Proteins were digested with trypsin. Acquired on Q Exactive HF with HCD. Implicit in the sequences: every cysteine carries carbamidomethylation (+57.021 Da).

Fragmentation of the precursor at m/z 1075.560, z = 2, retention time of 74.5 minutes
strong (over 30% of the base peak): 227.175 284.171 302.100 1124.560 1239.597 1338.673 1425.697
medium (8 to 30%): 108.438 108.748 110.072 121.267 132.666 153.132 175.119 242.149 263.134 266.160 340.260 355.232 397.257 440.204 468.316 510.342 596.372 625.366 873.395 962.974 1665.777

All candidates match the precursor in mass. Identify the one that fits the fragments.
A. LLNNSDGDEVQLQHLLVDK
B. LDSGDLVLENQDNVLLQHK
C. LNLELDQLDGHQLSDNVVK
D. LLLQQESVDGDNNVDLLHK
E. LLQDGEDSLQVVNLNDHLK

Option D, LLLQQESVDGDNNVDLLHK. How many b and y ions match? 1 for A, 1 for B, 0 for C, 12 for D and 3 for E.

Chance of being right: 99%
Annotated peaks:
* 110.072 = immonium H
* 227.175 = b2
* 242.149 = int. LQ
* 266.160 = y2-H2O
* 284.171 = y2
* 340.260 = b3
* 355.232 = int. LLQ
* 397.257 = y3
* 468.316 = b4
* 510.342 = y4
* 596.372 = b5
* 625.366 = y5
* 1124.560 = y10
* 1239.597 = y11
* 1338.673 = y12
* 1425.697 = y13
* 1665.777 = y15-NH3